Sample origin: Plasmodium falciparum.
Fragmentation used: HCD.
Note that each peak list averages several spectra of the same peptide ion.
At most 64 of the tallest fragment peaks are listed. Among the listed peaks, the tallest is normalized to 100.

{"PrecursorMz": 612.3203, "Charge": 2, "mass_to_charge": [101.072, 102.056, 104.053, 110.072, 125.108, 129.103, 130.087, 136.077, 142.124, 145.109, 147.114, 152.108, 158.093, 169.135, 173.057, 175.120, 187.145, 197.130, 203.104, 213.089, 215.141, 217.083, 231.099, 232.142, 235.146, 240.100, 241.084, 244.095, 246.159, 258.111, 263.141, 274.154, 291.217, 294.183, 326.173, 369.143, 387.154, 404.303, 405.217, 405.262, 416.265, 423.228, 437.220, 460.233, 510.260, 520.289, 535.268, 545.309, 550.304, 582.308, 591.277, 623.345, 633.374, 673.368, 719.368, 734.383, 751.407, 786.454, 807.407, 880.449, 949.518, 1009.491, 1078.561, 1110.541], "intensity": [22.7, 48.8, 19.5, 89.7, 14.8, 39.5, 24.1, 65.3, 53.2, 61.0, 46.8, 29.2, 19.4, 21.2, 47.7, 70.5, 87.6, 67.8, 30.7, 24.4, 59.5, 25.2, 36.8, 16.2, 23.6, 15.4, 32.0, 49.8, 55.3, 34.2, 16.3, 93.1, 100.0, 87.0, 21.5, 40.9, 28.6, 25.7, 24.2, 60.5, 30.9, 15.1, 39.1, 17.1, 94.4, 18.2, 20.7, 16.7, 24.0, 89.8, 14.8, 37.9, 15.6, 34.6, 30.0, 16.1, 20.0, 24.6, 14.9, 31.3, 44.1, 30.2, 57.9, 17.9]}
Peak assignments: 291.217 y1; 405.262 y2; 520.289 y3; 633.374 y4; 274.154 b1; 460.233 b2; 591.277 b3; 246.159 a1; 102.056 immonium E; 104.053 immonium M; 145.109 whole tag
ID: (+144.10)-EWMIDNK(+144.10) - confident
Elemental formula: C49[13C]6H86N12[15N]2O15S | Calculated monoisotopic mass: 1222.6260 Da | Cleavages seen: 6 of 6 | Protein's organism: Plasmodium falciparum | Order taken from the database: none